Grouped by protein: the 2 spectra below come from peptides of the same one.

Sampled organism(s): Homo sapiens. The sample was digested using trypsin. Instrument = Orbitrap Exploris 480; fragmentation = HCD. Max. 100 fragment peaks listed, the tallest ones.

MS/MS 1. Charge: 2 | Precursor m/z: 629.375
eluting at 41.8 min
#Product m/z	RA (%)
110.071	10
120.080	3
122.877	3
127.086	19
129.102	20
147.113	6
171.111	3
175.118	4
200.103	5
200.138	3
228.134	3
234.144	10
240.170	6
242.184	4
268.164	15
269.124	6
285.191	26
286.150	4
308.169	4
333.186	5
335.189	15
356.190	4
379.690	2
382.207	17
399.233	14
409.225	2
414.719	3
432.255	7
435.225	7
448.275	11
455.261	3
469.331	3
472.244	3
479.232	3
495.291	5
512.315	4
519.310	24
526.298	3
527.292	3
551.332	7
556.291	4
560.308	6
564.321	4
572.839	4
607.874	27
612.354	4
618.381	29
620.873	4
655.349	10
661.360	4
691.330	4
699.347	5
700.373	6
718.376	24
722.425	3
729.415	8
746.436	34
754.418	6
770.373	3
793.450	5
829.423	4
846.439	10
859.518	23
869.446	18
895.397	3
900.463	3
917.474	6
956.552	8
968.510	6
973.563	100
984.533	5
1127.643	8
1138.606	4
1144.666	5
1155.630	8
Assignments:
147.113,y1
234.144,y2
335.189,y3
448.275,y4
519.310,y5
618.381,y6
746.436,y7
859.518,y8
973.563,y9
1144.666,y10
572.839,y10++
285.191,b2
399.233,b3
512.315,b4
129.102,y1-H2O
729.415,y7-NH3
956.552,y9-NH3
1127.643,y10-NH3
564.321,y10-NH3++
268.164,b2-NH3
382.207,b3-NH3
495.291,b4-NH3
722.425,b6-NH3
793.450,b7-NH3
620.873,prec-NH3++
171.111,internal-VA
200.138,internal-NL-CO
228.134,internal-NL
286.150,internal-K(+43.01)N
356.190,internal-NLQ
455.261,internal-NLQV
527.292,internal-K(+43.01)NLQ
Best hit: IK(+43.01)NLQVALTSK (confidence 90%)

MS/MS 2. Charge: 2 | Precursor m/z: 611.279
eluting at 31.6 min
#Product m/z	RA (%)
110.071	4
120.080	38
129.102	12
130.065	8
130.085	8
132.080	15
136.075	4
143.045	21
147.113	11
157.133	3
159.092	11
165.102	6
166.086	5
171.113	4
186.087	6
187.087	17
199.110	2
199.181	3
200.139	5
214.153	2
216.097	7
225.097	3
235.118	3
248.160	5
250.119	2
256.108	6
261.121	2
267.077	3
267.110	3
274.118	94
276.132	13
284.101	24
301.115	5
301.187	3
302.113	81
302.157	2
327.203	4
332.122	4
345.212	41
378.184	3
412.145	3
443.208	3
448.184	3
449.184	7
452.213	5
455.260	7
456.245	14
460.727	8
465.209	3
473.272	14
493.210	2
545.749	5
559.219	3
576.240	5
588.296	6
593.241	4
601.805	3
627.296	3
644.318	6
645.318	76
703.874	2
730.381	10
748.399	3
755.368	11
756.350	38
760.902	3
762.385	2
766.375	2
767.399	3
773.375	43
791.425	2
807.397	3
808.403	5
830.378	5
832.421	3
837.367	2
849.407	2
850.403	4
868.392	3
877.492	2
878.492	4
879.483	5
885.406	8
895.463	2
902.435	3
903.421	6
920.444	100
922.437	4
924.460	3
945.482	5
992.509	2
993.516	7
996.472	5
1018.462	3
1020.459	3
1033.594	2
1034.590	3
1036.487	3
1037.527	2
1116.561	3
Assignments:
147.113,y1
248.160,y2
345.212,y3
473.272,y4
588.296,y5
645.318,y6
773.375,y7
920.444,y8
460.727,y8++
302.113,b2
449.184,b3
129.102,y1-H2O
130.085,y1-NH3
327.203,y3-H2O
455.260,y4-H2O
456.245,y4-NH3
755.368,y7-H2O
756.350,y7-NH3
378.184,y7-H2O++
902.435,y8-H2O
903.421,y8-NH3
452.213,y8-NH3++
284.101,b2-H2O
274.118,a2
186.087,internal-QG
276.132,internal-FQ
301.115,internal-QGD
448.184,internal-FQGD
120.080,imm F
159.092,imm W
Best hit: DWFQGDQPTK (confidence 99%)

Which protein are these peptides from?
Collagen alpha-3(VI) chain (COL6A3, P12111).